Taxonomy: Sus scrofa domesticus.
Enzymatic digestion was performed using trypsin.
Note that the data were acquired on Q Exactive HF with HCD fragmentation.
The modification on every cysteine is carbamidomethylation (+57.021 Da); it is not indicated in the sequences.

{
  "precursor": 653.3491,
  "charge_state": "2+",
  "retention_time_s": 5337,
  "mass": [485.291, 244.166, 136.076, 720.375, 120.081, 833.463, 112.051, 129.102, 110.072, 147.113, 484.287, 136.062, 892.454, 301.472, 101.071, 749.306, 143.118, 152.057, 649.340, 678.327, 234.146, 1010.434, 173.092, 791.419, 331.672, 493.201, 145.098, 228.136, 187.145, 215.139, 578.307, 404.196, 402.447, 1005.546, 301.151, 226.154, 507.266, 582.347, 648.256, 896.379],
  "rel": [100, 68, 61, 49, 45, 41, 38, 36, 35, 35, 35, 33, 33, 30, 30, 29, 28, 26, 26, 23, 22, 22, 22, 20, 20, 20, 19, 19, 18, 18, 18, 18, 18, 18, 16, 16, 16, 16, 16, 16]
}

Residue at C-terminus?
It is lysine (K).

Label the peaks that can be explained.
* 101.071 = imm(Q)
* 129.102 = y1-H2O
* 145.098 = a2
* 147.113 = y1
* 173.092 = b2
* 234.146 = y2
* 301.151 = b3
* 678.327 = y6
* 791.419 = y7
* 892.454 = y8
* 1005.546 = y9

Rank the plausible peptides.
TAQLTLSDLESK
Est. probability: 99%

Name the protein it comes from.
Leucine-rich PPR motif-containing protein, mitochondrial (LRPPRC, A0A8D1Z031), residues 657 to 668 (not unique: other genes encoding it, 6).

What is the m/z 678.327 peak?
What appears at m/z 678.327 is y6, namely the last 6 residues (SDLESK), charge 1+.

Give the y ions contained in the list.
y1, y2, y6, y7, y8 and y9.